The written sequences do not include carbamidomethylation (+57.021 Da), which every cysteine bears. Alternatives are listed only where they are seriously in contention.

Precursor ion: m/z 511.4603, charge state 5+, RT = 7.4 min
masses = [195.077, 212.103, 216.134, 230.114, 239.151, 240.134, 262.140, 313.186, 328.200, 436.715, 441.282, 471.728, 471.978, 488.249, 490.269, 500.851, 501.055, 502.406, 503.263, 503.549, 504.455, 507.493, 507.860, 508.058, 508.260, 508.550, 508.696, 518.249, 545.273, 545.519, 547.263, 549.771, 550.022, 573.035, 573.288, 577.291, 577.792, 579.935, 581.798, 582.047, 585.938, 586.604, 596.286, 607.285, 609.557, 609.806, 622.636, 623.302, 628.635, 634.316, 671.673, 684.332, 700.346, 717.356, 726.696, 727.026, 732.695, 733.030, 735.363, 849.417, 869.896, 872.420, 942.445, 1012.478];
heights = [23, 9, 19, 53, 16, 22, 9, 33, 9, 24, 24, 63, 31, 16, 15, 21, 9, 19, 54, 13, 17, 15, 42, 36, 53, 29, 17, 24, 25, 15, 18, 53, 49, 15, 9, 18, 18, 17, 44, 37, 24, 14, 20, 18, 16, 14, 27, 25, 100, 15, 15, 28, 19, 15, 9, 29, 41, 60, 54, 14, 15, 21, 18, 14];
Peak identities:
  212.103 b2-H2O
  230.114 b2
  262.140 y2
  313.186 internal KPS
  436.715 y7^2+
  441.282 internal KPSK
  507.860 prec-H2O^5+
  508.058 prec-NH3^5+
  508.260 prec-NH3^5+ isotope
  518.249 y8^2+
  547.263 y13^3+
  596.286 y14^3+
  628.635 y15^3+
  634.316 y5
  700.346 y17^3+
  717.356 y6-H2O
  732.695 y18^3+
  733.030 y18^3+ isotope
  735.363 y6
  872.420 y7
  942.445 y15^2+
Putative peptide: TQKPSKPFHRSSHYHTSREDK (confidence 0.99)
Molecular formula: C110H169N37O34
Calculated mass: 2552.2633 Da
Matched intensity: 42%
Species: Homo sapiens
Neutral mass: 2552.265 Da

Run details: The sample analysed here came from Homo sapiens. Digest: trypsin. Fragmentation was done with HCD.